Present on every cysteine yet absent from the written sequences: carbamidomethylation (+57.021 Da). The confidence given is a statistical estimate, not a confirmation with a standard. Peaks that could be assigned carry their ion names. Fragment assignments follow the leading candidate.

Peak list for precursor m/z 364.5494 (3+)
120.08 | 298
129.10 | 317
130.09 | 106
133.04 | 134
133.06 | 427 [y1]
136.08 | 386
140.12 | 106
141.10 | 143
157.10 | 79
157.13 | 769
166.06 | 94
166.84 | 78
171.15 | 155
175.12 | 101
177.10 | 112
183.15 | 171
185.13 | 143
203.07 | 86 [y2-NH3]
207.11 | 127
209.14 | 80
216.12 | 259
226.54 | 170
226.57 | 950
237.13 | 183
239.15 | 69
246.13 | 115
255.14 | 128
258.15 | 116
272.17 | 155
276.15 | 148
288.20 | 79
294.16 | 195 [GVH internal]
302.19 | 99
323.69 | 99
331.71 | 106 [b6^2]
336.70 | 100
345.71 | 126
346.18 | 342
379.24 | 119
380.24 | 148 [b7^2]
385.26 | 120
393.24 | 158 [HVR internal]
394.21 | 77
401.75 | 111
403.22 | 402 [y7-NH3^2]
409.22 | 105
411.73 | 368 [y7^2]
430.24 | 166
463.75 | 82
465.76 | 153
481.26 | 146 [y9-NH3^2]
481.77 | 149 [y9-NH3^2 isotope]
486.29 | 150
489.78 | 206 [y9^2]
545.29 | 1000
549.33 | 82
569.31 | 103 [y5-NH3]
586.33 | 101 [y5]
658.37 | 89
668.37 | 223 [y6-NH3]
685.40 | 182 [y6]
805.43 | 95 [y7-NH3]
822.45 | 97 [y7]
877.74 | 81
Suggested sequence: IGVHVRPLSN
Confidence: almost certain
Mods: none; Molecular formula: C48H82N16O13; Calculated monoisotopic mass: 1090.6247 Da; Precursor mass error: +1.5 ppm; Matched intensity: 26%; Bonds covered: 7 of 9; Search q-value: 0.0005; Observed mass: 1090.626 Da; Residues the ladder does not order: G2-V3, L8-S9

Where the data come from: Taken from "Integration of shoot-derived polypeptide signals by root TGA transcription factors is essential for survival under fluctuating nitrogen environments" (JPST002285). Organism(s): Arabidopsis thaliana. Proteolysis was carried out with trypsin. Run on Orbitrap Exploris 480, fragmented with HCD.